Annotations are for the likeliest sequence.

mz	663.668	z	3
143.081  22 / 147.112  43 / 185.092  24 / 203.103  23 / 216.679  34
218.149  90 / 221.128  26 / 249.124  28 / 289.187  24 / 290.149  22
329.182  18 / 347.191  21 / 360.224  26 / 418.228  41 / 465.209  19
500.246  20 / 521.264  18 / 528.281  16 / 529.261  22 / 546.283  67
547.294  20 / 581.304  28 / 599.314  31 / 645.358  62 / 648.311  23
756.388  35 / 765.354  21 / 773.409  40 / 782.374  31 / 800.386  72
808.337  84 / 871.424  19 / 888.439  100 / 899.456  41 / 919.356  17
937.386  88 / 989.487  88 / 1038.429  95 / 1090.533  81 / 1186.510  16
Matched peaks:
m/z 147.112: y1
m/z 218.149: y2
m/z 347.191: y3
m/z 418.228: y4
m/z 546.283: y5
m/z 645.358: y6
m/z 773.409: y7
m/z 888.439: y8
m/z 989.487: y9
m/z 1090.533: y10
m/z 500.246: b4
m/z 599.314: b5
m/z 800.386: b8
m/z 899.456: b9
m/z 329.182: y3-H2O
m/z 528.281: y5-H2O
m/z 529.261: y5-NH3
m/z 756.388: y7-NH3
m/z 581.304: b5-H2O
m/z 782.374: b8-H2O
m/z 185.092: TT-H2O internal
m/z 203.103: TT internal
Proposed sequence: EGK[Carbamidomethyl]QVGSGVTTDQVQAEAK
Match probability: 0.35
Also possible: E[Carbamidomethyl]GKQVGSGVTTDQVQAEAK [0.25]; [Carbamidomethyl]-EGKQVGSGVTTDQVQAEAK [0.15]
The site of the modification is ambiguous.
Neutral mass: 1987.982 Da

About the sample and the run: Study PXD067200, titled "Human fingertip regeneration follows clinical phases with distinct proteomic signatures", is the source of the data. The sample derives from Homo sapiens. Sample conditions: material: wound fluid; clinical group: fingertip amputation wound; treatment: silicone finger cap. Proteolysis: trypsin. The peptides were measured on Q Exactive HF.